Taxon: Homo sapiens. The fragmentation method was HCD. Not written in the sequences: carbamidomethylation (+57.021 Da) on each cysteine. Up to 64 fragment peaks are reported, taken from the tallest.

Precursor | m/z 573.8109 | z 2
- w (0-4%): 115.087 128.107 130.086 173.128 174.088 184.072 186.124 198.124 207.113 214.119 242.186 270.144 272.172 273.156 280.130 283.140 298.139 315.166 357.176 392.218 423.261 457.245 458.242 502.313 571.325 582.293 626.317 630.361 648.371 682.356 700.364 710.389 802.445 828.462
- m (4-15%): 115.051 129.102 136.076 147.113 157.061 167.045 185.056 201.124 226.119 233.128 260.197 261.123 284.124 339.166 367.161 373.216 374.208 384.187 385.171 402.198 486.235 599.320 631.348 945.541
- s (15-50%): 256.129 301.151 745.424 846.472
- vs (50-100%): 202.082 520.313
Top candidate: SNVTPQPYLK
Match confidence: almost certain, 99%
PTMs: none
Theoretical neutral mass: 1145.6081 Da
Explained intensity: 82%
Bonds covered: 8 of 9
Identified fragments: y1-18 = 129.10, y1-17 = 130.09, imm Y = 136.08, y1 = 147.11, int. VT-28 = 173.13, a2 = 174.09, b2-18 = 184.07, b2-17 = 185.06, int. NV-28 = 186.12, int. PQ-28 = 198.12, int. VT = 201.12, b2 = 202.08, int. NV = 214.12, int. PQ = 226.12, int. PY-28 = 233.13, y2-18 = 242.19, y2 = 260.20, int. PY = 261.12, a3 = 273.16, b3-18 = 283.14, b3-17 = 284.12, b3 = 301.15, int. NVT = 315.17, y6^2 = 373.22, int. PYL = 374.21, b4-18 = 384.19, b4-17 = 385.17, b4 = 402.20, y3 = 423.26, int. PQPY = 486.24, y4 = 520.31, int. PQPYL = 599.32, y5-17 = 631.35, y5 = 648.37, y6 = 745.42, y7-18 = 828.46, y7 = 846.47, y8 = 945.54